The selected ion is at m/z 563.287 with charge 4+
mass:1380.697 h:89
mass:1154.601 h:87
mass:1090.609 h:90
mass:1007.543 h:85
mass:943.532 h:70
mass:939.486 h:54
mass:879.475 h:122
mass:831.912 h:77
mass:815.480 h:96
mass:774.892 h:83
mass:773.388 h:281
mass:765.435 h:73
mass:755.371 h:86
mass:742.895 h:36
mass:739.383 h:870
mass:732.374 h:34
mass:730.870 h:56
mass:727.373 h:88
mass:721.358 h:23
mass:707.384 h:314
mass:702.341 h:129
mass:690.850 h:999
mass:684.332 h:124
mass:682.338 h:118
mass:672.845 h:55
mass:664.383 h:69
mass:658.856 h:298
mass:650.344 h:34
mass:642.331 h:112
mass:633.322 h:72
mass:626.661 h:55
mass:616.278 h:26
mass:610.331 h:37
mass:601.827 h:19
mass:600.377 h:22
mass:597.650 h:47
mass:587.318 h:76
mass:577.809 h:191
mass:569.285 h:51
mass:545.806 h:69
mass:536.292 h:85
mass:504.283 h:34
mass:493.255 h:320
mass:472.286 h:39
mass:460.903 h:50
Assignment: ADSVSKNAPPEFQNTKLM(+15.99)TR
Reliability: 0.99
PTMs: oxidation on M18
Molecular formula: C95H156N28O33S
Monoisotopic mass: 2249.1110 Da
Share of listed intensity explained: 93%
Bond coverage: 13 of 19
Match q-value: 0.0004
Precursor neutral mass: 2249.119 Da
Matched peaks:
mass:1380.697 h:89 label:y11
mass:1154.601 h:87 label:y9
mass:1090.609 h:90 label:y9-CH4SO
mass:1007.543 h:85 label:y8
mass:943.532 h:70 label:y8-CH4SO
mass:939.486 h:54 label:y16(2+)
mass:879.475 h:122 label:y7
mass:831.912 h:77 label:y14(2+)
mass:815.480 h:96 label:y7-CH4SO
mass:774.892 h:83 label:y13(2+)
mass:773.388 h:281 label:b8
mass:765.435 h:73 label:y6
mass:755.371 h:86 label:b8-H2O
mass:742.895 h:36 label:y13-CH4SO(2+)
mass:739.383 h:870 label:y12(2+)
mass:732.374 h:34 label:unknown
mass:730.870 h:56 label:y12-NH3(2+)
mass:727.373 h:88 label:unknown
mass:721.358 h:23 label:unknown
mass:707.384 h:314 label:y12-CH4SO(2+)
mass:702.341 h:129 label:b7
mass:690.850 h:999 label:y11(2+)
mass:684.332 h:124 label:b7-H2O
mass:682.338 h:118 label:y11-NH3(2+)
mass:672.845 h:55 label:unknown
mass:664.383 h:69 label:y5
mass:658.856 h:298 label:y11-CH4SO(2+)
mass:650.344 h:34 label:unknown
mass:642.331 h:112 label:y10(2+)
mass:633.322 h:72 label:y10-H2O(2+)
mass:626.661 h:55 label:y16(3+)
mass:616.278 h:26 label:internal-PEFQN
mass:610.331 h:37 label:y10-CH4SO(2+)
mass:601.827 h:19 label:unknown
mass:600.377 h:22 label:unknown
mass:597.650 h:47 label:y15(3+)
mass:587.318 h:76 label:unknown
mass:577.809 h:191 label:y9(2+)
mass:569.285 h:51 label:y9-NH3(2+)
mass:545.806 h:69 label:y9-CH4SO(2+)
mass:536.292 h:85 label:y4
mass:504.283 h:34 label:unknown
mass:493.255 h:320 label:y12(3+)
mass:472.286 h:39 label:unknown
mass:460.903 h:50 label:y11(3+)

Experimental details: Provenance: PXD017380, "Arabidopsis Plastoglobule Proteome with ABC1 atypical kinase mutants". Material from Arabidopsis thaliana was analysed. Conditions of this sample: strain: Col-0; time: 2.5 weeks growth; medium: soil, 16 hour photoperiod. Proteolysis: trypsin. Acquisition was done on Q Exactive.